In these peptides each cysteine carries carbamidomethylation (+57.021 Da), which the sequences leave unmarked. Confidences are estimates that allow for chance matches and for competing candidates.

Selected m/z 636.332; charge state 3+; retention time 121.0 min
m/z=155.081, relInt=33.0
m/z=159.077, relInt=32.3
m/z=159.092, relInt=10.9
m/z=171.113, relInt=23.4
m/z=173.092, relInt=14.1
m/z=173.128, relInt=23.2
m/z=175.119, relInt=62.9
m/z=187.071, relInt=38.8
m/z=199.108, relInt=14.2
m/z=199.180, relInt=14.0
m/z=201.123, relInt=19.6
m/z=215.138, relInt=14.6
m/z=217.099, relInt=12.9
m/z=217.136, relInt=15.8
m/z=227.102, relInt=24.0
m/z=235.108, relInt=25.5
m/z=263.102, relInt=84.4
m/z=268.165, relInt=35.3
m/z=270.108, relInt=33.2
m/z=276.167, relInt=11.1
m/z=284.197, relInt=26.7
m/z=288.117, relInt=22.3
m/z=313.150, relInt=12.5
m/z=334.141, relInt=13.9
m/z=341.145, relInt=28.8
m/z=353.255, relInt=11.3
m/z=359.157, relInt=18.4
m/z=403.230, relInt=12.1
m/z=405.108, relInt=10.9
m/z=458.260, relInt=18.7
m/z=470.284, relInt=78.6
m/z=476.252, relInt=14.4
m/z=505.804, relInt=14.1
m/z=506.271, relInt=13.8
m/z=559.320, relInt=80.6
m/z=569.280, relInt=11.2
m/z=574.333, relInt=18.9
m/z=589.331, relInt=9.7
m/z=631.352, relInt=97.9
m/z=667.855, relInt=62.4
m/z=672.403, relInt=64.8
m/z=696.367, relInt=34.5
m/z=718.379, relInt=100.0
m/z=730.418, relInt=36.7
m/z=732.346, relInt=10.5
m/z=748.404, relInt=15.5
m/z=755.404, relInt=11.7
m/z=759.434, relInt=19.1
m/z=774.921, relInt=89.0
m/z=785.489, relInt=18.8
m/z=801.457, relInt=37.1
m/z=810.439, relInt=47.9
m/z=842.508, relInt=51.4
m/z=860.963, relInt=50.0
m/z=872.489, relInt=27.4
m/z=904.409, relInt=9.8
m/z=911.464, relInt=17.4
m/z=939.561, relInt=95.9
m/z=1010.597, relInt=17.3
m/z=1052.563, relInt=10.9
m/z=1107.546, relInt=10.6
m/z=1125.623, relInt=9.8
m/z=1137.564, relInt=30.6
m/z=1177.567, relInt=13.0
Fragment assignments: {"175.119": "y1", "276.167": "y2", "574.333": "y5", "631.352": "y6", "730.418": "y7", "801.457": "y8", "872.489": "y9", "667.855": "y13++", "718.379": "y14++", "774.921": "y15++", "810.439": "y16++", "860.963": "y17++", "187.071": "b2", "288.117": "b3", "359.157": "b4", "1177.567": "b12", "270.108": "b3-H2O", "341.145": "b4-H2O", "904.409": "b9-H2O", "159.077": "a2", "155.081": "TA-H2O internal", "171.113": "AV internal", "173.092": "TA internal", "199.108": "TP internal", "215.138": "IT internal"}
Possible identities: {"GETAITPETLAAVGNALTR with a sodium ion in place of a proton (+21.982 Da); the site is not settled": "fairly confident, 90%"}
Species: Ruegeria pomeroyi

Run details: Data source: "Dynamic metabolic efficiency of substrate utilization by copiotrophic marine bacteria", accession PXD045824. Species listed for the study: Alteromonas macleodii and Ruegeria pomeroyi DSS-3. Recorded for this sample: strain: DSS-3; material: cells; medium: acetate. The digest was prepared with trypsin. Tandem mass spectra were obtained on Orbitrap Fusion.